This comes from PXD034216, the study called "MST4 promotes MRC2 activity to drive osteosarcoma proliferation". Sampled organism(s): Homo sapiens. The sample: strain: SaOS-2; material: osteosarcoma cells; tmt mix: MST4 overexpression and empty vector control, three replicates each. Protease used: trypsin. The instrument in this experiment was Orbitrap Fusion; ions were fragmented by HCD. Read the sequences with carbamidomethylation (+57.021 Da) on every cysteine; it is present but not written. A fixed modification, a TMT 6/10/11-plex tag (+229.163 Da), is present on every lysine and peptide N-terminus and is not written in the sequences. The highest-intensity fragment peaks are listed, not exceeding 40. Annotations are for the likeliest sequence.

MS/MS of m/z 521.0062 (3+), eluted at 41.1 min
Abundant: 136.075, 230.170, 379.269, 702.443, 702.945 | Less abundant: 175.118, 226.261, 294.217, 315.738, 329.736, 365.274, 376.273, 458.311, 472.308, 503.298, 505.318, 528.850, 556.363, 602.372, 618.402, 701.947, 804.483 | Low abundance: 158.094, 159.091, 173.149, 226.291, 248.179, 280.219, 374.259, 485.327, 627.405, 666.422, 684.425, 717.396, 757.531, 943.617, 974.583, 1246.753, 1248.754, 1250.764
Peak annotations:
- 376.273: y1 +K
- 505.318: y2 +E
- 618.402: y3 +L
- 804.483: y4 +W
- 974.583: y6 +AV
- 294.217: b1 2+ +K
- 329.736: b2 2+ +A
- 757.531: b3 +V
- 379.269: b3 2+
- 943.617: b4 +W
- 472.308: b4 2+
- 528.850: b5 2+ +L
- 159.091: imm. W
- 230.170: tag ion
Candidate peptides: {"KAVWLEK": "99%"}
Modified residues: only the fixed ones; Elemental formula: C66[13C]12H128N13[15N]3O16; Calculated monoisotopic mass: 1560.0008 Da; Precursor mass error: -2.6 ppm; Intensity explained: 44%; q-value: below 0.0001; Neutral mass: 1559.997 Da; Order taken from the database: none